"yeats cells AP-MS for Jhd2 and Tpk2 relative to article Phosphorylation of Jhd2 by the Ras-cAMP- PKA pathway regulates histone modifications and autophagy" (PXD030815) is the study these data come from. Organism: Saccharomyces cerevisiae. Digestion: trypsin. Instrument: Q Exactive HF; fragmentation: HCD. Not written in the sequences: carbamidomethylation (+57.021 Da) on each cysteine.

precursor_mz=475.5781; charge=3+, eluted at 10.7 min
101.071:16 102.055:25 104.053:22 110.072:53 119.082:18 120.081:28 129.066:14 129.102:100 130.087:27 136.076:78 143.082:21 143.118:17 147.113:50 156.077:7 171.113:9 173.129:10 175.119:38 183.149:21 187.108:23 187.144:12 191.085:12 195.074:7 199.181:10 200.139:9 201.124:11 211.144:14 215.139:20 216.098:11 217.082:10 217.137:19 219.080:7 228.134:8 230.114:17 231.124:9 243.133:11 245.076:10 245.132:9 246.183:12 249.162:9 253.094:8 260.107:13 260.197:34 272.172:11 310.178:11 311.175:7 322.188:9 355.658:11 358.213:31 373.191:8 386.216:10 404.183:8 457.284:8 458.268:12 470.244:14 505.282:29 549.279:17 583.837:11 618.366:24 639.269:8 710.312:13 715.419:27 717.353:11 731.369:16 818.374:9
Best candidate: KHDEEAPLMQVK - 99%
Modified residues: none; Molecular formula: C61H101N17O20S; Source protein: 25S rRNA (adenine(645)-N(1))-methyltransferase (RRP8, P38961); Protein's organism: Saccharomyces cerevisiae; Order not shown by the fragments: K1-E5, M9-Q10
Matched peaks:
101.071 16 imm Q
102.055 25 imm E
104.053 22 imm M
110.072 53 imm H
119.082 18 ?
120.081 28 ?
129.066 14 ?
129.102 100 y1-H2O
130.087 27 y1-NH3
136.076 78 ?
143.082 21 ?
143.118 17 ?
147.113 50 y1
156.077 7 ?
171.113 9 ?
173.129 10 ?
175.119 38 ?
183.149 21 ?
187.108 23 ?
187.144 12 ?
191.085 12 ?
195.074 7 ?
199.181 10 ?
200.139 9 ?
201.124 11 ?
211.144 14 ?
215.139 20 ?
216.098 11 ?
217.082 10 ?
217.137 19 ?
219.080 7 ?
228.134 8 ?
230.114 17 ?
231.124 9 ?
243.133 11 ?
245.076 10 ?
245.132 9 ?
246.183 12 y2
249.162 9 ?
253.094 8 ?
260.107 13 ?
260.197 34 ?
272.172 11 ?
310.178 11 ?
311.175 7 ?
322.188 9 ?
355.658 11 b6²⁺
358.213 31 y6²⁺
373.191 8 internal LMQ
386.216 10 ?
404.183 8 b7²⁺
457.284 8 ?
458.268 12 ?
470.244 14 internal PLMQ
505.282 29 y4
549.279 17 ?
583.837 11 ?
618.366 24 y5
639.269 8 b5
710.312 13 b6
715.419 27 y6
717.353 11 ?
731.369 16 ?
818.374 9 ?